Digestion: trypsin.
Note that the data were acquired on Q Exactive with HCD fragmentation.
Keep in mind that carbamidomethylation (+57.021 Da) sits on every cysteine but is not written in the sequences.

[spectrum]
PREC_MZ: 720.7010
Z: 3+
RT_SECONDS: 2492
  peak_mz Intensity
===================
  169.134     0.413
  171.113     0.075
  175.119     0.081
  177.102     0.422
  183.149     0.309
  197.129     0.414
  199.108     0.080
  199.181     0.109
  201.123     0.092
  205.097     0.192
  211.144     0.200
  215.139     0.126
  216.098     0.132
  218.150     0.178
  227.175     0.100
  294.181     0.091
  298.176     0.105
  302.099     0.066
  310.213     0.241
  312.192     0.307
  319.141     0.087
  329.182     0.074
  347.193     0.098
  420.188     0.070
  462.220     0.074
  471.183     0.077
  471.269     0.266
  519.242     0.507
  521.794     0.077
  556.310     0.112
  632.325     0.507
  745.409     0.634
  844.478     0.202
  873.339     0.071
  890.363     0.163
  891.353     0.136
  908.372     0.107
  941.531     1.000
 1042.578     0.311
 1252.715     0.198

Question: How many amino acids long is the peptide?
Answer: Peptide length = 21 residues.

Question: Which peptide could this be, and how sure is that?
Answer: GFNTGNSETPITPVIIGDEAK
ID confidence: 99%
Close rivals: n/a

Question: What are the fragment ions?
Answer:
218.15: y2 +AK
347.19: y3 +E
462.22: y4 +D
519.24: y5 +G
632.33: y6 +I
745.41: y7 +I
844.48: y8 +V
941.53: y9 +P
471.27: y9++
1042.58: y10 +T
521.79: y10++
1252.72: y12 +PI
205.10: b2 +GF
319.14: b3 +N
420.19: b4 +T
908.37: b9
201.12: y2-NH3
329.18: y3-H2O
890.36: b9-H2O
891.35: b9-NH3
177.10: a2
169.13: int PV-CO
171.11: int IG
183.15: int PI-CO
197.13: int PV
199.11: int TP
199.18: int II-CO
211.14: int PI
215.14: int IT
216.10: int NT
227.18: int II
294.18: int TPI-H2O
298.18: int TPV
302.10: int GDE
310.21: int PVI
312.19: int TPI

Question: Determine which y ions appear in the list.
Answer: y2, y3, y4, y5, y6, y7, y8, y9, y10 and y12.

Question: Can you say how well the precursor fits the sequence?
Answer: +3.0 ppm, based on a calculated m/z of 720.6988.

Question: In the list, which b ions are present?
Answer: b2, b3, b4 and b9.

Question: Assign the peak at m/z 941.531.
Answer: m/z 941.531 = y9; the last 9 residues (PVIIGDEAK), charge 1+.